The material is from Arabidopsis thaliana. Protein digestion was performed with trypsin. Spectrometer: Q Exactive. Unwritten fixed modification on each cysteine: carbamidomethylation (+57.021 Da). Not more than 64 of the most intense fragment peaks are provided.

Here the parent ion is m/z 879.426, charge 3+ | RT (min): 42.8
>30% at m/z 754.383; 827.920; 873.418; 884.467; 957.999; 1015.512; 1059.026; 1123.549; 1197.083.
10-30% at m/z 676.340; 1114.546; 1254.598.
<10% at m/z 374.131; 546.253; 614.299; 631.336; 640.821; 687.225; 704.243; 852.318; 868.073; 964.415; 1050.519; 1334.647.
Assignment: QDFESDFIFGVASSAYQIEGGRGR, 90%
Modifications: none
Molecular formula: C116H170N32O39
Monoisotopic mass: 2635.2303 Da
Share of listed intensity explained: 97%
Backbone bonds with an ion: 11 of 23
Neutral mass: 2635.256 Da
Assigned peaks: b3-NH3 374.131 | y6-NH3 614.299 | y12 2+ 640.821 | y13 2+ 676.340 | y15 2+ 754.383 | y16 2+ 827.920 | prec-H2O 3+ 873.418 | y17 2+ 884.467 | y18 2+ 957.999 | b8-H2O 964.415 | y19 2+ 1015.512 | y20-NH3 2+ 1050.519 | y20 2+ 1059.026 | y21-H2O 2+ 1114.546 | y21 2+ 1123.549 | y22 2+ 1197.083 | y23 2+ 1254.598 | y13-NH3 1334.647